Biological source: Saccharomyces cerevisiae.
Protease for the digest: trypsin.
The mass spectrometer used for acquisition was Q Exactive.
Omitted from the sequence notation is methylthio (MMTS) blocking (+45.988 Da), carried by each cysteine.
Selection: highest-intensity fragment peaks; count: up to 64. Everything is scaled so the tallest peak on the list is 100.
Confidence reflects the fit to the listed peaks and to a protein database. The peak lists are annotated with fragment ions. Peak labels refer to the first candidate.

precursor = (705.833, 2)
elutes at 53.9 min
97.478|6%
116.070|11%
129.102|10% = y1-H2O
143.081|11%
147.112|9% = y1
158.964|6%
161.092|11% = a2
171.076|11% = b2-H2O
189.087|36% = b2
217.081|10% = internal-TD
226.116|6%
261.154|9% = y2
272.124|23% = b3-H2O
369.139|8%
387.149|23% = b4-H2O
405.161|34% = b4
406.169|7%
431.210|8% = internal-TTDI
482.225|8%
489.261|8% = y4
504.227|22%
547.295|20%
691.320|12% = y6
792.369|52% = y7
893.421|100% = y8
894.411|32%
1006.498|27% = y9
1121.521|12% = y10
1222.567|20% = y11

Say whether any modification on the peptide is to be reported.
None.

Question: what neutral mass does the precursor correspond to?
1409.651 Da, calculated as (m/z − 1.00728) × 2.

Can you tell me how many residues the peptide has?
Its length is 13 residues.

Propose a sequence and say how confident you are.
STTDITTSDDLNK (99%)

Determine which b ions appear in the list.
b2 and b4.